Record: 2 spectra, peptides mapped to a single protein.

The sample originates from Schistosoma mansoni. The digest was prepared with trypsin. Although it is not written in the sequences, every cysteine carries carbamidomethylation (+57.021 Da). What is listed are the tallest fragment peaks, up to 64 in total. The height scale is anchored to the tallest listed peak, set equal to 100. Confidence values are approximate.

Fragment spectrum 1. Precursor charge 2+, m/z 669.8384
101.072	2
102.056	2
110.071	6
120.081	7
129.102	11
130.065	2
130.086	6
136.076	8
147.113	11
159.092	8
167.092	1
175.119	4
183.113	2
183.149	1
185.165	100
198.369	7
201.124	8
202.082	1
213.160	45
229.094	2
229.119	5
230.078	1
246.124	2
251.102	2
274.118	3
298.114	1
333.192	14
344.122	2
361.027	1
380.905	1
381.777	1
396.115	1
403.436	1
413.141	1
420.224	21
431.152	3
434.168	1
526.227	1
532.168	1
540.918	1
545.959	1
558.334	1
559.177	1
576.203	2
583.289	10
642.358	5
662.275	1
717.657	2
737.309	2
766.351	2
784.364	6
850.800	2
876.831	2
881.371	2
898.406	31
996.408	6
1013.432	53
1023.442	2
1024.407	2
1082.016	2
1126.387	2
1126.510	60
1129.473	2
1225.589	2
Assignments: 147.113 y1 +K | 333.192 y2 +W | 420.224 y3 +S | 583.289 y4 +Y | 784.364 y6 +NS | 898.406 y7 +N | 1013.432 y8 +D | 1126.510 y9 +I | 1225.589 y10 +V | 213.160 b2 +LV | 129.102 y1-H2O | 130.086 y1-NH3 | 766.351 y6-H2O | 881.371 y7-NH3 | 996.408 y8-NH3 | 185.165 a2 | 201.124 int. ID-CO | 202.082 int. NS | 229.094 int. NN | 229.119 int. ID | 230.078 int. DN | 246.124 int. SW-CO | 251.102 int. SY | 274.118 int. SW | 344.122 int. DNN | 431.152 int. DNNS | 136.076 Y immonium | 159.092 W immonium
Top candidate: LVIDNNSYSWK (99%)

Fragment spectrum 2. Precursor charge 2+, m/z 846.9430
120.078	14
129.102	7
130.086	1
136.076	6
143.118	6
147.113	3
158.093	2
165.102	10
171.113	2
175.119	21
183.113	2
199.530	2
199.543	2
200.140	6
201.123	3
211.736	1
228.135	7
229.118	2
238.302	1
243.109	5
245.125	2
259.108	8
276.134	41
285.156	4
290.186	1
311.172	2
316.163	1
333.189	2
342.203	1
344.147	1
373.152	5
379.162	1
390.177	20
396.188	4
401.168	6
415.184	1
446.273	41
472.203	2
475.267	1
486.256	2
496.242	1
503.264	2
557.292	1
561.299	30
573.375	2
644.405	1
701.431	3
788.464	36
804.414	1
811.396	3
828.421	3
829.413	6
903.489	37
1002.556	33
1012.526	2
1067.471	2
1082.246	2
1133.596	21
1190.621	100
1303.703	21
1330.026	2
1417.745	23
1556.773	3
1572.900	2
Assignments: 175.119 y1 +R | 573.375 y5 | 644.405 y6 +A | 701.431 y7 +G | 788.464 y8 +S | 903.489 y9 +D | 1002.556 y10 +V | 1133.596 y11 +M | 1190.621 y12 +G | 1303.703 y13 +I | 1417.745 y14 +N | 276.134 b2 +FQ | 390.177 b3 +N | 503.264 b4 +I | 158.093 y1-NH3 | 259.108 b2-NH3 | 373.152 b3-NH3 | 475.267 a4 | 143.118 int. IG-CO | 171.113 int. IG | 183.113 int. SL-H2O | 200.140 int. NI-CO | 201.123 int. SL | 228.135 int. NI | 243.109 int. QN | 285.156 int. NIG
Top candidate: FQNIGMVDSGASLVVR (99%)

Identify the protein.
Putative heat shock protein 70 (Hsp70)-interacting protein (G4VMR7).

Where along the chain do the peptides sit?
LVIDNNSYSWK (6-16), FQNIGMVDSGASLVVR (423-438).

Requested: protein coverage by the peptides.
In residues: 27 of 700, or 4%.